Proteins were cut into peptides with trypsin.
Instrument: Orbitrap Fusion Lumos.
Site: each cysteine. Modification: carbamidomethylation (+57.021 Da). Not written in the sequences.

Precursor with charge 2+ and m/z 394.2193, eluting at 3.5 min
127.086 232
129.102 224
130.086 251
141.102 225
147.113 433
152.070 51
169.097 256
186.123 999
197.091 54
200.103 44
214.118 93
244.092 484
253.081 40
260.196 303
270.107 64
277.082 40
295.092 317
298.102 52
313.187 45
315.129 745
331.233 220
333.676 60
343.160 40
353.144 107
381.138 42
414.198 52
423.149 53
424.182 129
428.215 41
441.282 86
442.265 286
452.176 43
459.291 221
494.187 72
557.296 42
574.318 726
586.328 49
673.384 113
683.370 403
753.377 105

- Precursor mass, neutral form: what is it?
  From (m/z − 1.00728) × 2 we get 786.424 Da.

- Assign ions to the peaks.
  y1 +K (147.11); y2 +I (260.20); y3 +A (331.23); y4 +Q (459.29); y5 +D (574.32); y6 +V (673.38); b2 +NV (214.12); y1-H2O (129.10); y1-NH3 (130.09); y4-H2O (441.28); y4-NH3 (442.27); y5-NH3 (557.30); b2-NH3 (197.09); a2 (186.12); int(QA) (200.10); int(DQ) (244.09); int(QAI) (313.19); int(DQA) (315.13); int(VDQ) (343.16); int(VDQA) (414.20); int(DQAI) (428.22)

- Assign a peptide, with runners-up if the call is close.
  NVDQAIK
Probability correct: 0.99

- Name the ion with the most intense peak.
  The signal at m/z 186.123 is annotated a2: the first 2 residues (NV), charge 1+, minus CO.

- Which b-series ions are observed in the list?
  b2.

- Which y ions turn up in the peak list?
  y1, y2, y3, y4, y5 and y6.